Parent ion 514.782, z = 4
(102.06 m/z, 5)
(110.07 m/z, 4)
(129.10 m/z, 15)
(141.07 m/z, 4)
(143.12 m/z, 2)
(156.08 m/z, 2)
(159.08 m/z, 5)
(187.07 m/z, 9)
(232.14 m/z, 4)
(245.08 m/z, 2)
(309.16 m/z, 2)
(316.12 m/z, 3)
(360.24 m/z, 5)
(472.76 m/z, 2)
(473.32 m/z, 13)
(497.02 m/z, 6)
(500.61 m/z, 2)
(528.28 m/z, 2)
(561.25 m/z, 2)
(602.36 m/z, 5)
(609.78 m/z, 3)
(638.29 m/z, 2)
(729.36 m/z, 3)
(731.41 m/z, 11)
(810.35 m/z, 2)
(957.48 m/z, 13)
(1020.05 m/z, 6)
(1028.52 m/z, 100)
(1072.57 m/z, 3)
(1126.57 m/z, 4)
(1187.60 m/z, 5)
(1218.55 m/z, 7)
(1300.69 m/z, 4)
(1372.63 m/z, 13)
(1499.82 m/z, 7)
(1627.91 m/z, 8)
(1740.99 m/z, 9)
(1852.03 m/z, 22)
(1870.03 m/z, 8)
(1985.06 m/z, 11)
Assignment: ADELKAKIDQNVEELKGR - confident
Modified residues: none; Molecular formula: C87H150N26O31; Matched intensity: 45%; Cleavages seen: 14 of 17; Protein's organism: Homo sapiens; Stretches of unproven order: A6-K7, N11-V12, G17-R18
Assignments: immonium E 102.06, a2 159.08, b2 187.07, y2 232.14, internal DE 245.08, b3 316.12, y3 360.24, y8²⁺ 472.76, y4 473.32, y17⁴⁺ 497.02, y13³⁺ 500.61, y9-NH3²⁺ 528.28, y5 602.36, y6 731.41, y9 1072.57, y10 1187.60, y11 1300.69, y13 1499.82, y14 1627.91, y15 1740.99, y16-H2O 1852.03, y16 1870.03, y17 1985.06

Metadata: Sample species: Homo sapiens. Sample details: material: serum. Proteolytic digestion was not part of the sample preparation. Spectra were acquired on Q Exactive.